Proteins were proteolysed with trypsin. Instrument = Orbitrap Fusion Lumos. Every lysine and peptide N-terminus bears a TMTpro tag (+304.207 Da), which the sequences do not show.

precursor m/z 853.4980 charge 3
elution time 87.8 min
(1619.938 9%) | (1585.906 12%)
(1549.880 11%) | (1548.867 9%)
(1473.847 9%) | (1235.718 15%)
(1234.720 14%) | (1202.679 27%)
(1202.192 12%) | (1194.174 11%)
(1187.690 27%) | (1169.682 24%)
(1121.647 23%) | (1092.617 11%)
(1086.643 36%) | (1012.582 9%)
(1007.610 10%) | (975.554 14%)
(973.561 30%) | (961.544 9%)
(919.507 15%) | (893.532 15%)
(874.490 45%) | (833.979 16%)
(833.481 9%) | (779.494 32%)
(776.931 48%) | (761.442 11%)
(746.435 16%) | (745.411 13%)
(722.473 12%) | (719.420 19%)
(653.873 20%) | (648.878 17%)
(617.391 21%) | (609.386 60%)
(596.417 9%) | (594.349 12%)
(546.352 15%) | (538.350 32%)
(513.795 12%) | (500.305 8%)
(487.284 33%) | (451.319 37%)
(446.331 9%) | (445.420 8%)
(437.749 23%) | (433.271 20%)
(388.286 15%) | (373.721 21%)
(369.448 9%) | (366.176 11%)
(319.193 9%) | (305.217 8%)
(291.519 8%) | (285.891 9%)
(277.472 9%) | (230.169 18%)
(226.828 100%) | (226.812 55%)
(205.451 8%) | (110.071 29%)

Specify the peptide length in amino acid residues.
A total of 18 residues.

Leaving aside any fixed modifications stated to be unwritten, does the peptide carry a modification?
None.

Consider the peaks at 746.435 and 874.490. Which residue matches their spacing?
Measured gap 128.055 versus residue mass 128.059: a match to glutamine (Q).

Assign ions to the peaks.
y3 609.386 | b11(2+) 776.931 | b5 874.490 | y1 451.319 | b7 1086.643 | y5 779.494 | y2 538.350 | b6 973.561 | imm H 110.071 | b8 1187.690 | b8-H2O 1169.682 | y8 1121.647 | b3 617.391 | b9-H2O(2+) 653.873 | b1 433.271 | b10(2+) 719.420 | b4 746.435 | y13-H2O(2+) 833.979 | b2 546.352 | y6 893.532 | y9 M+1 1235.718 | b15(2+) 975.554 | y9 1234.720 | y4 722.473 | y12 1585.906 | int. HLD 366.176 | b12(2+) 833.481

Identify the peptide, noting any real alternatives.
QLAEQVLTHLDLNGIASK
Chance of being right: 0.99